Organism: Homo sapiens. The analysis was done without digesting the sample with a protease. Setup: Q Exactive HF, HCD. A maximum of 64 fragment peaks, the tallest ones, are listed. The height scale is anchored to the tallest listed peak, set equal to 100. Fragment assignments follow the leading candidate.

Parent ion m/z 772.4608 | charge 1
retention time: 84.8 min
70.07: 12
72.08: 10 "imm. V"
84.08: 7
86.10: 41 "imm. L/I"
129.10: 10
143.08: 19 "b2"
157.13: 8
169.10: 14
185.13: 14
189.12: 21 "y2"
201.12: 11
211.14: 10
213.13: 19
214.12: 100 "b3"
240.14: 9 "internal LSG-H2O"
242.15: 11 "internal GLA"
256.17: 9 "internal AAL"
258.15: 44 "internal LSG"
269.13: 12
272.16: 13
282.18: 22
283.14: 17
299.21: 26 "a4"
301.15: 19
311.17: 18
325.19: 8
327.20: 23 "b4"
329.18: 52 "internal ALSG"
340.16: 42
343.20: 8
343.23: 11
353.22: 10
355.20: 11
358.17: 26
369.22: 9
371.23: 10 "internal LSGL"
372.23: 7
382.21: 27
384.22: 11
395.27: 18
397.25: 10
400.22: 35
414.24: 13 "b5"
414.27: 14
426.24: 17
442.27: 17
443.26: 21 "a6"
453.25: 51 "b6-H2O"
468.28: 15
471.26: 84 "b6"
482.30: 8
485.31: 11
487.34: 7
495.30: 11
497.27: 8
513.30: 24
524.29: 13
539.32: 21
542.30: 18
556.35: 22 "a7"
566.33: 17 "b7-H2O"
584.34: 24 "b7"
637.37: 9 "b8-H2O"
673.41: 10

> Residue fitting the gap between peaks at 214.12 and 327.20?
Delta = 113.08; match: leucine or isoleucine (L/I) (residue mass 113.08).

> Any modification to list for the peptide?
None.

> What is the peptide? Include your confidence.
AAALSGLAV [95%]
Likely interfering peptide: SLAAGLALG, 1+, precursor 772.46. Ions: b2 201.12, b3 272.16, b4 343.20, b5 400.22, b6 513.30